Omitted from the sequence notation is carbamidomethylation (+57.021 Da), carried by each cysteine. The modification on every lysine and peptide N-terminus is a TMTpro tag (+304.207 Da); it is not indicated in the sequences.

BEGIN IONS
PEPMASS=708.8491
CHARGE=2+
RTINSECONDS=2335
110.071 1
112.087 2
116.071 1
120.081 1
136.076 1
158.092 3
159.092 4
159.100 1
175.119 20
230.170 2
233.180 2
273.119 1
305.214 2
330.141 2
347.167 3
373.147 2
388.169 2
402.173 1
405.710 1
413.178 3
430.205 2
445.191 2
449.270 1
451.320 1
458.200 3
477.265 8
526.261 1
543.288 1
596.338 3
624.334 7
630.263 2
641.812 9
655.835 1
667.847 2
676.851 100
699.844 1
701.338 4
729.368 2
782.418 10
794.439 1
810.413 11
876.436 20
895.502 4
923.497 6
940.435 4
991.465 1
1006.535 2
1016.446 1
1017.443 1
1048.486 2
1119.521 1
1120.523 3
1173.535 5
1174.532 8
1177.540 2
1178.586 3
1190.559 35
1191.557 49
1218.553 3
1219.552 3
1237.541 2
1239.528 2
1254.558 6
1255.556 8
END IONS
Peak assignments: 112.087 = immonium R-NH3, 120.081 = immonium F, 158.092 = y1-NH3, 159.092 = immonium W, 175.119 = y1, 273.119 = y2-NH3, 305.214 = whole tag, 330.141 = y3-NH3, 347.167 = y3, 430.205 = y4-CH4SO, 449.270 = a2, 477.265 = b2, 543.288 = y5-CH4SO, 596.338 = a3, 624.334 = b3, 676.851 = precursor-CH4SO++, 699.844 = precursor-H2O++, 729.368 = y6-CH4SO, 782.418 = a4, 810.413 = b4, 876.436 = y7-CH4SO, 895.502 = a5, 923.497 = b5, 940.435 = y7, 991.465 = y8-CH4SO, 1006.535 = b6-CH4SO, 1178.586 = b8-CH4SO
Best hit: GDFWLM(ox)GDR
Reliability: 0.99
Runners-up: none
Modifications: oxidation on M6 | Elemental formula: C57[13C]7H94N14[15N]2O18S | Monoisotopic mass: 1415.6828 Da | Precursor error: +0.6 ppm | Backbone bonds with an ion: 6 of 8 | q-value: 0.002 | Protein match: Acyl-coenzyme A synthetase ACSM2, mitochondrial (Acsm2, Q8K0L3) | Residues: 440-448 | Protein's organism: Mus musculus | Measured neutral mass: 1415.684 Da

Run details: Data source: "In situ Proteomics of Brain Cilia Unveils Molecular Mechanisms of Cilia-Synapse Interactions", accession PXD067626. Derived from Mus musculus. Digestion: trypsin. The peptide ions were fragmented by HCD.